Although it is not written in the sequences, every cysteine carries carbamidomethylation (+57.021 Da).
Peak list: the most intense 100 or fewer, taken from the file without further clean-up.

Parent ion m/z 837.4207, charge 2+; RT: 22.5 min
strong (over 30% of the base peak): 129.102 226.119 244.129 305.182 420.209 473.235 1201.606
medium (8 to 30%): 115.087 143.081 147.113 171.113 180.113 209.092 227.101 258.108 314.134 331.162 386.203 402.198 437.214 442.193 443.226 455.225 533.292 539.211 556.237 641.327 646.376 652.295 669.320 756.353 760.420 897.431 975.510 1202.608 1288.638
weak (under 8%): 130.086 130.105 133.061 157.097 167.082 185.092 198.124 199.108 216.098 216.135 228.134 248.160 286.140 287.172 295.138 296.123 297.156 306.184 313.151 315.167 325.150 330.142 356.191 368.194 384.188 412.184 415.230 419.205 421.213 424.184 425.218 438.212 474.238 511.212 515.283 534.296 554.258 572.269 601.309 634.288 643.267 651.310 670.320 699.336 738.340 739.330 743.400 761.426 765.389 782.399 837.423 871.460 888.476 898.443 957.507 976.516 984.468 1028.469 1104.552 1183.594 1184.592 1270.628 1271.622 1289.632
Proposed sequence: AADKSPESQNLIDGTK, 0.99
PTMs: none; Elemental formula: C69H116N20O28; Calculated mass: 1672.8268 Da; Explained intensity: 76%; Backbone bonds with an ion: 14 of 15; Order not fixed by the main ion series: none
Peak labels:
129.102  y1-H2O
244.129  int DK
1201.606  y11
473.235  b5
305.182  y3
420.209  y4
1202.608  y11 isotope
669.320  int PESQNL
533.292  y5
1288.638  y12
975.510  y9
143.081  b2
386.203  b4
646.376  y6
147.113  y1
258.108  b3
209.092  int PE-H2O
314.134  int SPE
760.420  y7
331.162  int DKS
442.193  int PESQ
115.087  a2
556.237  int PESQN
402.198  y4-H2O
227.101  int PE
455.225  b5-H2O
443.226  int SQNL
296.123  int SPE-H2O
1289.632  y12 isotope
330.142  int SQN
368.194  b4-H2O
1183.594  y11-H2O
248.160  y2
313.151  int DKS-H2O
1104.552  y10
130.086  y1-NH3
198.124  int KS-H2O
315.167  int ADK
216.098  int SQ
474.238  b5 isotope
976.516  y9 isotope
837.423  precursor++
1184.592  y11-H2O isotope
601.309  y11++
199.108  int PE-CO
670.320  int PESQNL isotope
356.191  int QNL
185.092  int SP
228.134  int NL
871.460  y8-NH3
216.135  int KS
957.507  y9-H2O
286.140  int IDG
1270.628  y12-H2O
1028.469  b10
888.476  y8
130.105  y1-H2O isotope
743.400  y7-NH3
761.426  y7 isotope
515.283  y5-H2O
534.296  y5 isotope
421.213  y4 isotope
287.172  y3-H2O
699.336  b7
157.097  int SP-CO
306.184  y3 isotope
167.082  int SP-H2O
1271.622  y12-H2O isotope

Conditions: The sample: run type: standard. Acquired with HCD fragmentation. No biological sample was used; the peptides were synthesised.